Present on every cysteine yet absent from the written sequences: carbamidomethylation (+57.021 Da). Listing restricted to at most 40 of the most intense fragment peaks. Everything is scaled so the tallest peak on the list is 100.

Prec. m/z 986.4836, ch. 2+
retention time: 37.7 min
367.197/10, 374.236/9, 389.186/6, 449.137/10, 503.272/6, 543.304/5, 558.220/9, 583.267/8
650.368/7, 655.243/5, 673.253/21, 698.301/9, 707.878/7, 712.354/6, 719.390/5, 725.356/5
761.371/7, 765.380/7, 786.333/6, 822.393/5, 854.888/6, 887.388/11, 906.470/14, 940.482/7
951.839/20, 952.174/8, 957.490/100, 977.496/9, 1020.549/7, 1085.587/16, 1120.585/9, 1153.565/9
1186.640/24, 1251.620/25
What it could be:
#1 [-17.0265]-QLSMDDLTKPVEEENIK (confidence 99%)
Modifications: cyclisation to pyroglutamate on the N-terminus
Mass error: +1.0 ppm
Matched intensity: 64%
Bond coverage: 8 of 16
Neutral mass: 1970.953 Da
Annotation: 374.236: y3 | 761.371: y6 | 957.490: y8 | 1085.587: y9 | 543.304: y9 2+ | 1186.640: y10 | 650.368: y11 2+ | 707.878: y12 2+ | 765.380: y13 2+ | 558.220: b5 | 673.253: b6 | 786.333: b7 | 887.388: b8 | 822.393: y14-NH3 2+ | 655.243: b6-H2O | 977.496: precursor-H2O 2+ | 449.137: internal SMDD | 698.301: internal PVEEEN

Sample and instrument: Origin (species): Arabidopsis thaliana. Sample conditions: material: rosette leaf, StrepTactin affinity eluate. For digestion, trypsin was used. Mass spectrometer used: Q Exactive.